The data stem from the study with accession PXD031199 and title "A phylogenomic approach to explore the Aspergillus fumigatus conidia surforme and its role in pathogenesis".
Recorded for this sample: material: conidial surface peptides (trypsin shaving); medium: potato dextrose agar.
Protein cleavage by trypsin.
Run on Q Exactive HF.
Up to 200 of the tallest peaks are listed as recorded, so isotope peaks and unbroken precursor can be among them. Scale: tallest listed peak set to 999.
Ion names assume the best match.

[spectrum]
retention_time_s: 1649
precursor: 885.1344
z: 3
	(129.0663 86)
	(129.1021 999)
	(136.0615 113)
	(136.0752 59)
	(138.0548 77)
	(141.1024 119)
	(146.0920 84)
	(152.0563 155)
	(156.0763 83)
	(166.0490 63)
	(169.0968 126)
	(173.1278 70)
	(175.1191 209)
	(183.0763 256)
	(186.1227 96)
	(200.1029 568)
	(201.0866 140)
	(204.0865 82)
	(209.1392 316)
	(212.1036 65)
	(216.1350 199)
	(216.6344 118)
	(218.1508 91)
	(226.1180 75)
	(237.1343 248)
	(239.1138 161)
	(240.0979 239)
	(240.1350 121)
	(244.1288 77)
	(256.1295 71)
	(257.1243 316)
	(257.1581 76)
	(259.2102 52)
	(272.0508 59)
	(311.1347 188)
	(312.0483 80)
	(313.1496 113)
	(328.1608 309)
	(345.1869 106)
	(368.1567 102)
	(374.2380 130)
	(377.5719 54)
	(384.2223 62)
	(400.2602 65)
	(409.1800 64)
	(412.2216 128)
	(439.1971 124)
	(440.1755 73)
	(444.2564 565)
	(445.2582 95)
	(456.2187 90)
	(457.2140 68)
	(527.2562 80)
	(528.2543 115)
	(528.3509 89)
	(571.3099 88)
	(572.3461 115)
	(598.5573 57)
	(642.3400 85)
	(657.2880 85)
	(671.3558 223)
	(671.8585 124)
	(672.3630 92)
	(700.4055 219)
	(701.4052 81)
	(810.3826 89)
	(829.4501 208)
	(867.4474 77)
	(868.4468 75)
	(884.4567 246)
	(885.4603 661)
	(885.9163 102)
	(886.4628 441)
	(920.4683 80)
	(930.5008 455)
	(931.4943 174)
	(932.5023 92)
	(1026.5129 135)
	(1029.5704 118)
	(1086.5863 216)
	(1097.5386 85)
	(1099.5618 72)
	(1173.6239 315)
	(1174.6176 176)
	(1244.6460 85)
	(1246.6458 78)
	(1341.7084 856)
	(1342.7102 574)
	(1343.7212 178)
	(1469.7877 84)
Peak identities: {"141.1024": "int. PA-CO", "169.0968": "int. PA", "175.1191": "y1", "183.0763": "b2-NH3", "200.1029": "b2", "201.0866": "int. AE", "216.1350": "int. SK", "226.1180": "int. SGV-H2O", "244.1288": "int. SGV", "256.1295": "int. PAS", "257.1243": "int. QQ", "257.1581": "int. QK", "311.1347": "b3-NH3", "313.1496": "int. PASG", "328.1608": "b3", "384.2223": "int. ASKP", "439.1971": "b4-NH3", "444.2564": "y4", "445.2582": "y4 iso1", "456.2187": "b4", "457.2140": "b8++", "527.2562": "b5", "572.3461": "y5", "671.3558": "y13++", "671.8585": "y13++ iso1", "672.3630": "y13++ iso2", "700.4055": "y6", "701.4052": "y6 iso1", "829.4501": "y7", "930.5008": "y8", "1026.5129": "b9", "1029.5704": "y9", "1086.5863": "y10", "1097.5386": "b10", "1173.6239": "y11", "1174.6176": "y11 iso1", "1244.6460": "y12", "1341.7084": "y13", "1342.7102": "y13 iso1", "1343.7212": "y13 iso2", "1469.7877": "y14"}
Matches:
- AQQQAEEKLASKPASGVTEQKPTAR 0.99
Modifications: none; Elemental formula: C111H189N35O40; Theoretical neutral mass: 2652.3831 Da; Precursor mass error: -0.7 ppm; Matched intensity: 54%; Bonds covered: 19 of 24; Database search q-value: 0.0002; From protein: LsmAD domain-containing protein (ALT_8276, A0AAN6BKY0); Location: 436-460; Stretches of unproven order: A1-Q2, E6-K8, P22-A24